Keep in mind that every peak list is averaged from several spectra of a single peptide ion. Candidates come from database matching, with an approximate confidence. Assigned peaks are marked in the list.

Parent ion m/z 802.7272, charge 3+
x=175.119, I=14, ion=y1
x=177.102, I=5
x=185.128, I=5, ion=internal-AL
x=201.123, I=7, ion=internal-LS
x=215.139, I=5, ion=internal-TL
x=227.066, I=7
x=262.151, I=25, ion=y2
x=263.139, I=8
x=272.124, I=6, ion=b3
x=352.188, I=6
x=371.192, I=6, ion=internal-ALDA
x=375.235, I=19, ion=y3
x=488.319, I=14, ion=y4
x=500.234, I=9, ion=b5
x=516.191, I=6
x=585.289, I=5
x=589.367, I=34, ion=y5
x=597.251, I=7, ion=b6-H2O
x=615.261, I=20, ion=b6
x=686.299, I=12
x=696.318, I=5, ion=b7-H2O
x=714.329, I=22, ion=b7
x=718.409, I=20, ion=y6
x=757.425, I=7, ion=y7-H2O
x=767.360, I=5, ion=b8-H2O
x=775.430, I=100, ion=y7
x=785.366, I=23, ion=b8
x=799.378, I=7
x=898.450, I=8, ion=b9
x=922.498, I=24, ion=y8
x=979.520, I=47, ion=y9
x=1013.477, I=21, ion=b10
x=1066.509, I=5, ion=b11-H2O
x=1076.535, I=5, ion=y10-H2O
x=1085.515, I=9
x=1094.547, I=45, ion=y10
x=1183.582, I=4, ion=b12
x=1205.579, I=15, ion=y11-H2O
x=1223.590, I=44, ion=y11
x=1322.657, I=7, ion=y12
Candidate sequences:
* VGDEVDVALDAVEDGFGETLLSR (high, 99%)
PTMs: none
Molecular formula: C103H164N26O40
Bond coverage: 19 of 22
Protein: Small ribosomal subunit protein bS1 (rpsA, P0AG67)
Organism: Escherichia coli

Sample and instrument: Species sampled: Escherichia coli. Precursor fragmentation: HCD.